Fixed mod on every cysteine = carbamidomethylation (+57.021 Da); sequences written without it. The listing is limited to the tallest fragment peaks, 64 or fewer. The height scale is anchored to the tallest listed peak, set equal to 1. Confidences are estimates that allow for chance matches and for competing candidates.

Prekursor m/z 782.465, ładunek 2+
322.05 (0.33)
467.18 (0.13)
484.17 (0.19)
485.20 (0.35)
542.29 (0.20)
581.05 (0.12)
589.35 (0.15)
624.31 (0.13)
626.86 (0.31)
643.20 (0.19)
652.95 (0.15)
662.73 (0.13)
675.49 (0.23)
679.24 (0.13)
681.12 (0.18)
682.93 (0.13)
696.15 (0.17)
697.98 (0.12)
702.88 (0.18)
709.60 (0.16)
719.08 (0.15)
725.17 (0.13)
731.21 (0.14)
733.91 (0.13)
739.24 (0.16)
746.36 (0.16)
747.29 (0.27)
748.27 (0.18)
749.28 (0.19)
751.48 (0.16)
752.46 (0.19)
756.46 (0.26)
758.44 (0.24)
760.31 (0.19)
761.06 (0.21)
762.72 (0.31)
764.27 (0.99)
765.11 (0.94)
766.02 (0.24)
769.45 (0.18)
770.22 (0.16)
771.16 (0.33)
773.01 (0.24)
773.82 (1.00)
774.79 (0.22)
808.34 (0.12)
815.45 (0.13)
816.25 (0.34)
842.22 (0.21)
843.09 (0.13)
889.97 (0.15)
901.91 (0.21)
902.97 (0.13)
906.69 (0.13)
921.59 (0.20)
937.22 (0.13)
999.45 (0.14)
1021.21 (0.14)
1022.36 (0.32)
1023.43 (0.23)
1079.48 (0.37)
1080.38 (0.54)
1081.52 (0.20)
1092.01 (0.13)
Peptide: TILRPGGLLTGPPSGK, 99%
Explained intensity: 30%
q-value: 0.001
Source protein: NAD(P)-binding domain-containing protein (KP509_10G087800, A0A8T2U710)
Species: Ceratopteris richardii
Measured neutral mass: 1562.915 Da
Residues the ladder does not order: T1-I2, L3-R4, P5-L8, P12-K16
Peak identities: precursor-H2O++ 773.82; y12 1080.38; b11 1079.48; y5 485.20; b10 1022.36; y8 756.46; y14++ 675.49; b10 isotope 1023.43; y6 542.29; y12 isotope 1081.52; b9 921.59; y7 643.20; b4 484.17; b4-NH3 or y5-H2O 467.18; b8 808.34

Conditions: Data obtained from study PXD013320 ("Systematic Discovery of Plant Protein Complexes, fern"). This one is from Ceratopteris richardii. Experimental condition: run type: fraction series; material: frond extract; extract: native extract, size exclusion chromatography. Proteins were cut into peptides with trypsin. Acquisition instrument: Orbitrap Fusion. Fragment tolerance: 0.5 m/z.